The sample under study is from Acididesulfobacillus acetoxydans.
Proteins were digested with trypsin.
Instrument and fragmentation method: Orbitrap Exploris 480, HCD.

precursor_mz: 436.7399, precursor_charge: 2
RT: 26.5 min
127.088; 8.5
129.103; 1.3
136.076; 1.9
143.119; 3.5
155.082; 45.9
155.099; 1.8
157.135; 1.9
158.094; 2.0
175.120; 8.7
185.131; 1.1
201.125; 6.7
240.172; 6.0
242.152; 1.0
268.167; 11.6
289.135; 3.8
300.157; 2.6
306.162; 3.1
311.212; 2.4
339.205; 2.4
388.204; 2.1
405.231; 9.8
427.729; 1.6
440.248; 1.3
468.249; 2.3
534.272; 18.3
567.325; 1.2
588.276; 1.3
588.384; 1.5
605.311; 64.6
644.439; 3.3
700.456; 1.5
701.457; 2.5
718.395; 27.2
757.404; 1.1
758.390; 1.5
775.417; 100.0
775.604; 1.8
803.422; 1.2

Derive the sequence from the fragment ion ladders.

The 2+ precursor at m/z 436.7399 corresponds to a neutral mass of 871.465 Da.

y fragments, read from the C-terminus, starting with one water and one proton (19.018):
y1 175.120: +156.102 = R
y2 306.162: +131.042 = M
y3 405.231: +99.069 = V
y4 534.272: +129.041 = E
y5 605.311: +71.039 = A
y6 718.395: +113.084 = L/I
y7 775.417: +57.022 = G
From: last y ion; to: whole peptide (MH+); difference: 97.06 = P

With a proton (1.007) as the starting point, the b ladder from the N-terminus reads:
b2 155.082: +154.075 = a gap that may be G + P (this step gives no order)
b3 268.167: +113.085 = L/I
b4 339.205: +71.038 = A
b5 468.249: +129.044 = E
Delta mass, final b ion to full peptide (MH+ minus water): 386.21 = residues not identified by this step

The match is the peptide PGIAEVMR. Its calculated mass is 871.459 Da. The steps do not tell L from I, so the letters chosen there are not shown by the ladders.

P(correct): 0.99
Marked peaks: 127.088: a2, 155.082: b2, 157.135: internal-IA-CO, 158.094: y1-NH3, 175.120: y1, 185.131: internal-IA, 240.172: a3, 242.152: internal-GIA, 268.167: b3, 289.135: y2-NH3, 300.157: internal-AEV, 306.162: y2, 311.212: a4, 339.205: b4, 388.204: y3-NH3, 405.231: y3, 427.729: parent-H2O++, 468.249: b5, 534.272: y4, 605.311: y5, 718.395: y6, 757.404: y7-H2O, 758.390: y7-NH3, 775.417: y7